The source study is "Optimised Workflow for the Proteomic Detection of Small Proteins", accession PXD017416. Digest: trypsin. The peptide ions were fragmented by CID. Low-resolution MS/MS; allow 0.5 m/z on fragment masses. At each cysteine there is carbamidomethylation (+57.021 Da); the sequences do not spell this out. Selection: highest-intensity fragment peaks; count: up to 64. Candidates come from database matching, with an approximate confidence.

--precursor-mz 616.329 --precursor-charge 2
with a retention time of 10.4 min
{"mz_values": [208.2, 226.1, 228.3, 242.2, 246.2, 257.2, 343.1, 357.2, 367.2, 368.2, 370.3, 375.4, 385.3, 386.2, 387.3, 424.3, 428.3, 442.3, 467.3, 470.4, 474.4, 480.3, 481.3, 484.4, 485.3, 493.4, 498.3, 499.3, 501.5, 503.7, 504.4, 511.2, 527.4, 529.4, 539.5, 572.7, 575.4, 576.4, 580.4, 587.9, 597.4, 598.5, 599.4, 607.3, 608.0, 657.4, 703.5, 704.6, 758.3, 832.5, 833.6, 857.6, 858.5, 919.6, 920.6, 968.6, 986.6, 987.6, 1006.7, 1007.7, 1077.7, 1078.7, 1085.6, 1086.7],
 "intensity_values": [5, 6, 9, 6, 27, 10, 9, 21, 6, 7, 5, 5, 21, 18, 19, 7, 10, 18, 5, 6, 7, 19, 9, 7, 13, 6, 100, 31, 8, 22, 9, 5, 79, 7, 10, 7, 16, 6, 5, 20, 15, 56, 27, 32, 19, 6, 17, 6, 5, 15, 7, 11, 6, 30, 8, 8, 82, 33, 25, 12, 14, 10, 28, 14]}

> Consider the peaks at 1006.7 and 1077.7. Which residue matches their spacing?
Spacing 71.0 -> alanine (A), residue mass 71.0.

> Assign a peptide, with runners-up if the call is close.
GPASSEKTVEVK
Reliability: 99%
Lower-ranked matches: -

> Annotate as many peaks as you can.
b3-H2O (208.2), b3 (226.1), y2-H2O (228.3), y2 (246.2), y3 (375.4), y4 (474.4), b6-H2O (511.2), b6 (529.4), y10++ (539.5), y5 (575.4), y5 13C (576.4), y11++ (587.9), prec-H2O++ (607.3), b7 (657.4), y6 (703.5), y6 13C (704.6), b8 (758.3), y7 (832.5), y7 13C (833.6), b9 (857.6), b9 13C (858.5), y8 (919.6), y8 13C (920.6), b10-H2O (968.6), b10 (986.6), b10 13C (987.6), y9 (1006.7), y9 13C (1007.7), y10 (1077.7), y10 13C (1078.7), b11 (1085.6), b11 13C (1086.7)

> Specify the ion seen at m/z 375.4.
At m/z 375.4 the ion is y3, which denotes the last 3 residues (EVK), charge 1+.

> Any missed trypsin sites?
Count: 1. Location: after K7.